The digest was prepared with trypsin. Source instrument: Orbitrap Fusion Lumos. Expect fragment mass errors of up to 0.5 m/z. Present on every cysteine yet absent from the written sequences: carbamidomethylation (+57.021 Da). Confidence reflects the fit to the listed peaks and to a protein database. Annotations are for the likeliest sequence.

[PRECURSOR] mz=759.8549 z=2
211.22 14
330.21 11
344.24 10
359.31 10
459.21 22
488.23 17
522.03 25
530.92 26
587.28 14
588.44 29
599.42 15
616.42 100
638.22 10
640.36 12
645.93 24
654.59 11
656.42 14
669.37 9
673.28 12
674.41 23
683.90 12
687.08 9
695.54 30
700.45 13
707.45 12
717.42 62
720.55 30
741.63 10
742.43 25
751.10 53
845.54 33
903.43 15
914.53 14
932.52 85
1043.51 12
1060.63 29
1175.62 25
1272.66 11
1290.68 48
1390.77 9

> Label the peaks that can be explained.
y5 = 616.42, y6 +T = 717.42, y6++ = 359.31, y7 +Q = 845.54, y8 +S = 932.52, y9 +Q = 1060.63, y9++ = 530.92, y10 +D = 1175.62, y10++ = 588.44, y11 +D = 1290.68, y11++ = 645.93, y12++ +V = 695.54, b3 +(ac)-SVD = 344.24, b4 +D = 459.21, b5 +Q = 587.28, b6 +S = 674.41, b8 +QT = 903.43, y5-NH3 = 599.42, y6-NH3 = 700.45, y8-H2O = 914.53, y9-NH3 = 1043.51, y9-H2O++ = 522.03, y11-H2O = 1272.66, b2-H2O = 211.22, parent-H2O++ = 751.10

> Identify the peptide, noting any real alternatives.
(ac)-SVDDQSQTPSERK
Estimated probability: 0.99

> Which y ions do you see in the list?
y5, y6, y7, y8, y9, y10, y11 and y12.

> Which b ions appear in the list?
b3, b4, b5, b6 and b8.

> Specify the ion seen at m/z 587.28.
The signal at m/z 587.28 is annotated b5: the first 5 residues (SVDDQ), charge 1+.